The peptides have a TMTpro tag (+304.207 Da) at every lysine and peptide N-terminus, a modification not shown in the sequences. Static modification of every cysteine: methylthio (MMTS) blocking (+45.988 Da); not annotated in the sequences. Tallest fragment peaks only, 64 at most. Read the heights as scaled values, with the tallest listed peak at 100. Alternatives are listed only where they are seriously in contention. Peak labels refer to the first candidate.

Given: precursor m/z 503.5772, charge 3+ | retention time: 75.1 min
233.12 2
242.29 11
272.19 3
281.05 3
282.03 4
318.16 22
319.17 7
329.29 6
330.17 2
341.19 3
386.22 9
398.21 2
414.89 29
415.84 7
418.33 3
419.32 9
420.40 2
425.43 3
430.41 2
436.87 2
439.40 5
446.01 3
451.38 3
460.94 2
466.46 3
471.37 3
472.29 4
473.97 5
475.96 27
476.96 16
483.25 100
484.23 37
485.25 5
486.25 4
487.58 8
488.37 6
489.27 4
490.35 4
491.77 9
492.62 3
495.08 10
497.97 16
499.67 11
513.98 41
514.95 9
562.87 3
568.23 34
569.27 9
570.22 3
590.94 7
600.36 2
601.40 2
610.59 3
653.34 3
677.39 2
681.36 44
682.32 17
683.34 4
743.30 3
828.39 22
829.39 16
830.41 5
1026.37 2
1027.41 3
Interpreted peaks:
  483.25 y5
  681.36 b3
  513.98 b6(2+)
  484.23 y5 M+1
  568.23 b2
  414.89 y8(2+)
  828.39 y8
  682.32 b3 M+1
  497.97 prec-H2O(3+)
  242.29 y5(2+)
  419.32 b1
  569.27 b2 M+1
  386.22 y4
  329.29 y3
  471.37 y9(2+)
  653.34 a3
  1026.37 b6
  420.40 b1 M+1
Interpretation: NCLLT(-h2o)CPGPGR
Match confidence: 90%
PTMs: dehydration on T5
Matched intensity: 61%
Organism: Homo sapiens
Precursor neutral mass: 1507.710 Da

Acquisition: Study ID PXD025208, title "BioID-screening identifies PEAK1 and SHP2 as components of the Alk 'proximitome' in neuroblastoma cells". The sample comes from Homo sapiens. Sample details: strain: neuroblastoma cell line expressing inducible ALK-BirA*; material: cells; extract: streptavidin pull-down of biotinylated proteins. Proteins were digested with trypsin. Fragmentation was carried out by CID, with Orbitrap Fusion Lumos as the instrument. Fragment masses are of low resolution, good to about 0.5 m/z.